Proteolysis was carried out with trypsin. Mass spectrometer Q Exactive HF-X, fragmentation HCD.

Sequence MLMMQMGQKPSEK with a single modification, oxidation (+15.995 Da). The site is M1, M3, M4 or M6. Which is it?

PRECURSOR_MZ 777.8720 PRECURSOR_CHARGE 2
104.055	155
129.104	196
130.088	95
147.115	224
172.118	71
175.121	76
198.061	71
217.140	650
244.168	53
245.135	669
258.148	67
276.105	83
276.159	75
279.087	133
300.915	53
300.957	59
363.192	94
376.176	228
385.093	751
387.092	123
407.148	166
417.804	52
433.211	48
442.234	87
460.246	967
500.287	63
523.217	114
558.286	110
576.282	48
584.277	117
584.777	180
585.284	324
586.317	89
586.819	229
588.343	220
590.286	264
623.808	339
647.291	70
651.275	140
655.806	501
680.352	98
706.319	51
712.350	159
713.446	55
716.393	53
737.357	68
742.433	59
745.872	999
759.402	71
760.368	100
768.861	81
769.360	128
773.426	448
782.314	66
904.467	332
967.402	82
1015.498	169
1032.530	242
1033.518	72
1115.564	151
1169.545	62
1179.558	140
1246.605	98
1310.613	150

site: M4 | peptide: MLMM(ox)QMGQKPSEK. M4 accounts for b3 at 376.176, y10 2+ at 590.286 and y10 at 1179.558, which M3 cannot do. Evidence: b5 at 651.275, y8 at 904.467 and y9 at 1032.530. Fits M4. Does not fit M6. Compatible with b2 at 245.135, y10 2+ at 590.286 and y11 2+ at 655.806: M4. Not compatible: M1.

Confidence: 0.99
Matched peaks:
  104.055 imm M
  129.104 y1-H2O
  130.088 y1-NH3
  147.115 y1
  217.140 a2
  245.135 b2
  258.148 y2-H2O
  276.105 int. M(ox)Q
  276.159 y2
  279.087 int. MM(ox)
  363.192 y3
  376.176 b3
  407.148 int. MM(ox)Q
  442.234 y4-H2O
  460.246 y4
  523.217 b4
  558.286 y10-CH4SO 2+
  588.343 y5
  590.286 y10 2+
  623.808 y11-CH4SO 2+
  647.291 y11-NH3 2+
  651.275 b5
  655.806 y11 2+
  680.352 y12-CH4SO 2+
  712.350 y12 2+
  745.872 precursor-CH4SO 2+
  768.861 precursor-H2O 2+
  769.360 precursor-NH3 2+
  773.426 y7
  782.314 b6
  904.467 y8
  967.402 b8
  1015.498 y9-NH3
  1032.530 y9
  1115.564 y10-CH4SO
  1179.558 y10
  1246.605 y11-CH4SO
  1310.613 y11